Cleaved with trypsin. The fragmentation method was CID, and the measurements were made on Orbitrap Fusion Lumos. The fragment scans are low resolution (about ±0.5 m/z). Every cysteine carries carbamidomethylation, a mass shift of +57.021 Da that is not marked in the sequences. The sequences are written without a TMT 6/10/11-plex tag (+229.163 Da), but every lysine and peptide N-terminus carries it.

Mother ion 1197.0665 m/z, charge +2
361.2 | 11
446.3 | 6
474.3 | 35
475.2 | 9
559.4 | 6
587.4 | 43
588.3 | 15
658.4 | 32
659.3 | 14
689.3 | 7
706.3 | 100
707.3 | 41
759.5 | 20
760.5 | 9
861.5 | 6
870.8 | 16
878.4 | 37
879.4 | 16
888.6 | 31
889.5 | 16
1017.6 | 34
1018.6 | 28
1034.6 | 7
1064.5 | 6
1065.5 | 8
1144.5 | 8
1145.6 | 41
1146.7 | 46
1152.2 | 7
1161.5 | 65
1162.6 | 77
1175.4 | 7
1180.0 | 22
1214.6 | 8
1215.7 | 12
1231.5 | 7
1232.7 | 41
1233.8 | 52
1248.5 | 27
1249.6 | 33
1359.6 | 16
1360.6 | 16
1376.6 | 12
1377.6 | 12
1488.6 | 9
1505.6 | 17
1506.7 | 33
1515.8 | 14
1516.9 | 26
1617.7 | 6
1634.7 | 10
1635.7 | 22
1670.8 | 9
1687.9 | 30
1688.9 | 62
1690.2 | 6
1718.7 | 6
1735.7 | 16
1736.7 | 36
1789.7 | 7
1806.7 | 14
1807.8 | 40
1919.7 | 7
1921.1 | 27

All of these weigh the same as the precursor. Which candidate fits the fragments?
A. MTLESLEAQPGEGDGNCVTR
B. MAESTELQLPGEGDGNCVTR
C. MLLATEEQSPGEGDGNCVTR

It is C, MLLATEEQSPGEGDGNCVTR. Series b and y, matched ions: 10 for A, 8 for B and 23 for C.

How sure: 99%
Marked peaks: 706.3 (y6) | 878.4 (y8 +GD) | 1064.5 (y10 +GE) | 1161.5 (y11 +P) | 1248.5 (y12 +S) | 1376.6 (y13 +Q) | 1505.6 (y14 +E) | 1634.7 (y15 +E) | 1735.7 (y16 +T) | 1806.7 (y17 +A) | 1919.7 (y18 +L) | 361.2 (b1 +M) | 474.3 (b2 +L) | 587.4 (b3 +L) | 658.4 (b4 +A) | 759.5 (b5 +T) | 888.6 (b6 +E) | 1017.6 (b7 +E) | 1145.6 (b8 +Q) | 1232.7 (b9 +S) | 1515.8 (b12 +PGE) | 1687.9 (b14 +GD) | 689.3 (y6-NH3) | 861.5 (y8-NH3) | 1144.5 (y11-NH3) | 1231.5 (y12-NH3) | 1359.6 (y13-NH3) | 1488.6 (y14-NH3) | 1617.7 (y15-NH3) | 1718.7 (y16-NH3) | 1789.7 (y17-NH3) | 1214.6 (b9-H2O) | 1215.7 (b9-NH3) | 1670.8 (b14-NH3) | 446.3 (a2) | 559.4 (a3) | 475.2 (b2 M+1) | 588.3 (b3 M+1) | 659.3 (b4 M+1) | 707.3 (y6 M+1) | 760.5 (b5 M+1) | 879.4 (y8 M+1) | 889.5 (b6 M+1) | 1360.6 (y13-NH3 M+1) | 1377.6 (y13 M+1)